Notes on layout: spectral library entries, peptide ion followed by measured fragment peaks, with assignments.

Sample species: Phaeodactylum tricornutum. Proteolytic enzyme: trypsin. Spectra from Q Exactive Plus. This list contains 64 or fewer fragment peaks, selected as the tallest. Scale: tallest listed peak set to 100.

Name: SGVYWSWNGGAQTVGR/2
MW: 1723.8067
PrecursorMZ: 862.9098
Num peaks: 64
120.080 28
129.102 29
130.064 12
130.086 8
136.075 81 Y immonium
143.117 6
145.061 5 b2
147.112 12
159.077 5
159.091 33 W immonium
169.097 6
169.133 6
171.112 5
173.128 6 int(TV-CO)
175.118 27 y1
185.164 6
186.123 5
191.081 12
197.128 7
199.107 15
201.123 7 int(TV)
204.133 5
212.102 7
213.085 5
215.138 9
216.134 6 a3
226.118 9 b3-H2O
228.134 7
232.140 28 y2
233.165 5
240.134 6 int(TVG-H2O)
244.128 67 b3
258.144 5 int(TVG)
274.117 8 int(WS)
310.211 8
316.128 6
322.155 14 int(YW-CO)
331.208 8 y3
350.148 16 int(YW)
379.196 11 a4
385.186 9
407.191 14 b4
432.255 13 y4
494.203 5
499.228 5
560.314 6 y5
565.277 6 a5
593.269 12 b5
631.347 8 y6
680.299 6 b6
688.370 13 y7
745.392 46 y8
842.413 8 y9-NH3
859.435 47 y9
1028.493 7 y10-NH3
1045.512 48 y10
1094.620 15
1114.540 7 y11-H2O
1115.534 9 y11-H2O isotope
1132.544 100 y11
1300.660 8
1301.612 7
1318.627 43 y12
1481.676 11 y13
Certainty: 99%

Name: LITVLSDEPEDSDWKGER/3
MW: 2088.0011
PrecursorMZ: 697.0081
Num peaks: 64
159.092 5 W immonium
171.112 5
173.128 66 int(TV-CO)
175.119 20 y1
181.097 6 y3²⁺
183.112 6 int(TV-H2O)
183.149 6
185.164 8 int(VL-CO)
197.128 6 int(IT-H2O)
199.108 11 int(EP-CO)
199.180 100 a2
201.123 50 int(TV)
203.066 14 int(SD)
211.144 5
213.159 6 int(VL)
215.139 7 int(IT)
227.102 10 int(EP)
227.175 43 b2
245.076 12 int(DE)
296.196 9 int(ITV-H2O)
298.139 10 int(LSD-H2O)
310.212 32 b3-H2O
314.207 12 int(ITV)
316.150 13 int(LSD)
328.222 21 b3
332.108 12 int(SDE)
342.129 12 int(DEP)
361.182 27 y3
381.285 6
409.280 15 b4-H2O
417.199 6
427.290 5 b4
445.192 8 int(LSDE)
459.267 5
489.277 13 y4
544.187 9 int(PEDSD)
600.767 5 y10-H2O²⁺
608.802 6
609.772 74 y10²⁺
640.799 14
665.286 26 y11-H2O²⁺
674.293 6 y11²⁺
675.357 37 y5
721.362 5
731.807 6 y12²⁺
775.321 21 y13²⁺
790.381 9 y6
831.864 16 y14²⁺
877.414 29 y7
919.427 7
983.428 10
992.443 22 y8
1082.498 5
1119.543 6
1121.485 13 y9
1183.539 7
1200.524 5 y10-H2O
1201.521 5 y10-NH3
1218.538 89 y10
1329.565 5 y11-H2O
1347.580 9 y11
1462.600 10 y12
1549.637 16 y13
1662.724 7 y14
Certainty: 99%

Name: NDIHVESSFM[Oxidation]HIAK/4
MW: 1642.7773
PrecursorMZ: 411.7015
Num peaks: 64
120.080 66 F immonium
129.102 77 y1-H2O
130.064 16
130.086 30 y1-NH3
131.117 27
132.080 12
136.075 100
143.044 9
143.117 7
147.112 36 y1
157.133 62
158.059 9
159.091 29
166.060 9
170.059 11
175.118 17
183.112 7
185.128 17
200.138 7 y2-H2O
201.122 26 y2-NH3
207.112 46
208.112 7
209.139 7
216.101 12
218.149 22 y2
223.154 11
225.122 9
229.117 13
230.112 23
231.113 8
235.108 12
237.134 10
242.149 10
245.153 8
249.158 9
251.102 9
251.149 20
256.164 10
262.138 17
270.122 14
298.117 8
331.144 13
331.233 11 y3
349.160 15
366.175 7 int(DIH)
367.170 22
381.700 11 y6²⁺
390.233 16
393.220 8
398.170 7
421.177 9
425.215 8 y7²⁺
434.545 7 y11³⁺
446.164 13
468.292 15 y4
468.735 7 y8²⁺
489.301 13
551.336 11
604.331 7
615.325 9 y5
650.322 16
675.365 19
804.405 11
813.384 17
Certainty: 99%

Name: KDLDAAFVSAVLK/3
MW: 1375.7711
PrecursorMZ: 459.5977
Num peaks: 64
102.055 2
103.054 3
110.071 8
115.087 2
120.081 100 F immonium
129.102 19 y1-H2O
130.086 7 y1-NH3
131.081 3 int(SA-CO)
136.075 10
141.102 2
143.118 4
147.112 16 y1
155.117 4
159.076 8 int(SA)
159.091 5
169.097 2 int(VS-H2O)
175.118 11
183.112 2
183.148 2
187.106 2 int(VS)
201.123 29 int(DL-CO)
204.133 2
213.122 5
219.148 11
226.119 3 b2-H2O
228.133 2
229.117 9 int(DL)
232.139 3
240.133 8 int(VSA-H2O)
242.186 3 y2-H2O
244.129 7 b2
249.159 4
258.144 24 int(VSA)
260.196 21 y2
288.202 3
315.165 4
329.217 4 a3
339.201 3 b3-H2O
344.146 6 int(DLD)
357.213 8 b3
359.265 5 y3
371.229 4 int(SAVL)
379.208 6
382.245 7
405.212 2 int(AFVS)
426.234 3
430.301 7 y4
454.228 4 b4-H2O
462.245 6
472.239 9 b4
517.333 30 y5
525.266 2 b5-H2O
541.342 4
543.275 14 b5
556.307 4
575.329 6
586.318 3 a6
596.301 4 b6-H2O
614.313 21 b6
616.401 17 y6
690.354 16
761.378 11 b7
763.474 6 y7
764.465 3
Certainty: 99%

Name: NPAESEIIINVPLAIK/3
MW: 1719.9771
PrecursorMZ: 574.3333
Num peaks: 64
120.080 31
129.102 30 y1-H2O
130.065 4
130.085 11 y1-NH3
136.075 20
141.064 3
141.101 4 int(PA-CO)
143.118 4
147.112 18 y1
157.132 9 int(LA-CO)
159.091 8
169.097 4 int(PA)
175.119 16
183.112 7
183.148 15 int(PL-CO)
185.128 10 int(LA)
185.164 10
186.123 12 int(NV-CO)
197.128 4 int(VP)
199.180 12 int(II-CO)
201.122 8
211.143 18 int(PL)
212.102 16 b2
214.117 4 int(NV)
219.149 7
227.176 4 int(II)
228.134 17 int(IN)
260.196 14 y2
282.180 62 int(PLA)
283.139 16 b3
298.140 15 int(PAE)
331.233 17 y3
367.269 18
381.248 4 int(VPLA)
395.154 8 b4-NH3
395.264 16 int(PLAI)
412.181 27 b4
444.315 7 y4
471.290 7
481.205 4 b5-H2O
495.292 10
496.203 4
499.212 7 b5
514.212 10 int(PAESE)
532.321 8
541.369 100 y5
593.219 10
608.376 8
610.244 32 b6-H2O
611.233 15 b6-NH3
627.299 11 int(PAESEI)
628.254 45 b6
640.439 15 y6
645.402 3
713.344 8 a7
723.329 10 b7-H2O
724.313 10 b7-NH3
737.452 4 y7-NH3
740.378 4
741.337 55 b7
754.480 44 y7
765.451 4
854.421 13 b8
867.563 28 y8
Certainty: 99%